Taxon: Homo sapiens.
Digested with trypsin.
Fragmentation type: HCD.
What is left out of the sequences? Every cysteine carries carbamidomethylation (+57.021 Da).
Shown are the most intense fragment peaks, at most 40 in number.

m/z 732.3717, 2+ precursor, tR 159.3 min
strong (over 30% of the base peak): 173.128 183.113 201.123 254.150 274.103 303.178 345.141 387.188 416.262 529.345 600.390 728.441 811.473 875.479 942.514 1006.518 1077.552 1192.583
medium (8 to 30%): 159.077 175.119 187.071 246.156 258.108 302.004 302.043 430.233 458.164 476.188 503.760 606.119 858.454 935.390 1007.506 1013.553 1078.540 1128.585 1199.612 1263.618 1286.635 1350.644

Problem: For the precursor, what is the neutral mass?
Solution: (m/z − 1.00728) × 2 = 1462.729 Da.

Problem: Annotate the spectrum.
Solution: 175.119 y1 +R, 246.156 y2 +A, 303.178 y3 +G, 416.262 y4 +L, 529.345 y5 +L, 600.390 y6 +A, 728.441 y7 +Q, 875.479 y8 +M[+15.9949], 1006.518 y9 +M, 503.760 y9++, 1077.552 y10 +A, 1192.583 y11 +D, 1263.618 y12 +A, 1350.644 y13 +S, 201.123 b2 +IS, 387.188 b4 +AD, 935.390 b9, 811.473 y8-CH4SO, 858.454 y8-NH3, 942.514 y9-CH4SO, 1013.553 y10-CH4SO, 1128.585 y11-CH4SO, 183.113 b2-H2O, 254.150 b3-H2O, 173.128 a2, 159.077 internal-SA, 187.071 internal-AD, 258.108 internal-ADA, 274.103 internal-SAD, 345.141 internal-SADA

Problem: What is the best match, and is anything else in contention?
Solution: ISADAMM[+15.9949]QALLGAR
ID confidence: very strong, 99%

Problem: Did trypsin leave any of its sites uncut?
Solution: None were missed.

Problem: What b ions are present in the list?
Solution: b2, b4 and b9.

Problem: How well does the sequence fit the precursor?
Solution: The calculated m/z equals 732.3709; accordingly, the error equals +1.1 ppm.